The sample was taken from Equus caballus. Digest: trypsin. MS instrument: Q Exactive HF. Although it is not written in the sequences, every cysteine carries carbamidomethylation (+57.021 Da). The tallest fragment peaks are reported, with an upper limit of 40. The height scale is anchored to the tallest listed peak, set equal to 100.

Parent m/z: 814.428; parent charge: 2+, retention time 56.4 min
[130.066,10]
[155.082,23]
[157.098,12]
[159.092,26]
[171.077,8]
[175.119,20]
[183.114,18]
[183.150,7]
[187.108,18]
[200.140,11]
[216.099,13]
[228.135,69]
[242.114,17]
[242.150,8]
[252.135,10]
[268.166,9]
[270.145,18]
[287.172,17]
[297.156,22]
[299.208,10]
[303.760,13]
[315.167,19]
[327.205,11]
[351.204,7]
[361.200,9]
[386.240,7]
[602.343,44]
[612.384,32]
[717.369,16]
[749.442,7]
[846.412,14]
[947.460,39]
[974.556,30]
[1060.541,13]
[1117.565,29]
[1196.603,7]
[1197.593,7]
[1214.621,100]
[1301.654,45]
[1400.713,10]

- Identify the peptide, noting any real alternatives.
  AGVVSPGLTEDQLWR [99%]

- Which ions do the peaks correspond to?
  155.082 int. PG
157.098 int. GV
159.092 imm(W)
175.119 y(1)
187.108 int. VS
200.140 a(3)
228.135 b(3)
242.114 int. SPG
242.150 int. QL
268.166 int. PGL
299.208 a(4)
327.205 b(4)
361.200 y(2)
602.343 y(4)
717.369 y(5)
846.412 y(6)
947.460 y(7)
1060.541 y(8)
1117.565 y(9)
1196.603 y(10)-H2O
1197.593 y(10)-NH3
1214.621 y(10)
1301.654 y(11)
1400.713 y(12)

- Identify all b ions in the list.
  b3 and b4.

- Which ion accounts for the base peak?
  Ion: y(10). m/z: 1214.621. Corresponds to the last 10 residues (PGLTEDQLWR), charge 1+.